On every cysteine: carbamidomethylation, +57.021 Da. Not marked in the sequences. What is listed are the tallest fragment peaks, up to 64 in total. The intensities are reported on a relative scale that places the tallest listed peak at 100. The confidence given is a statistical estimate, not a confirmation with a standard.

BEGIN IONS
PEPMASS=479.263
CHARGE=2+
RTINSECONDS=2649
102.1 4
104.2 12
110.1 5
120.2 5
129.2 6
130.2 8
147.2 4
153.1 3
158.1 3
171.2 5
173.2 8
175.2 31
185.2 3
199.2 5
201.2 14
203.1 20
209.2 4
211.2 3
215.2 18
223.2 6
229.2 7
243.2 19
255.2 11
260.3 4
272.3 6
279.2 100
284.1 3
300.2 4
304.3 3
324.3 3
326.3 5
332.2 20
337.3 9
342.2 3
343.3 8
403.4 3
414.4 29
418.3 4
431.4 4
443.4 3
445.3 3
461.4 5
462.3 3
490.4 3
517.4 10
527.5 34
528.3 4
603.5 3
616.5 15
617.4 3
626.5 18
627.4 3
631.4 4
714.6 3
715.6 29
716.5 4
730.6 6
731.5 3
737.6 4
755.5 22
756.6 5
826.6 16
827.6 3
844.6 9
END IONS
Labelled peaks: 527.5 is y5+, 175.2 is y1+ or a2+, 414.4 is y4+, 755.5 is y7+, 332.2 is b3+, 203.1 is b2+, 626.5 is y6+, 826.6 is y8+, 255.2 is y2-NH3+, 343.3 is y3+, 272.3 is y2+, 326.3 is y3-NH3+, 756.6 is y7+ isotope, 431.4 is b4+, 737.6 is y7-H2O+, 185.2 is b2-H2O+, 627.4 is y6+ isotope, 304.3 is a3+, 827.6 is y8+ isotope
Potential peptides:
1. MAEVLAAPR: very strong
Chemical formula: C41H72N12O12S
Calculated monoisotopic mass: 956.5113 Da
Explained intensity: 39%
Backbone bonds with an ion: 7 of 8
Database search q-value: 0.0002
Protein's organism: Deinococcus radiodurans

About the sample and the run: Protein digestion was performed with trypsin. Note that fragmentation was by HCD. Fragment masses are of low resolution, good to about 0.5 m/z.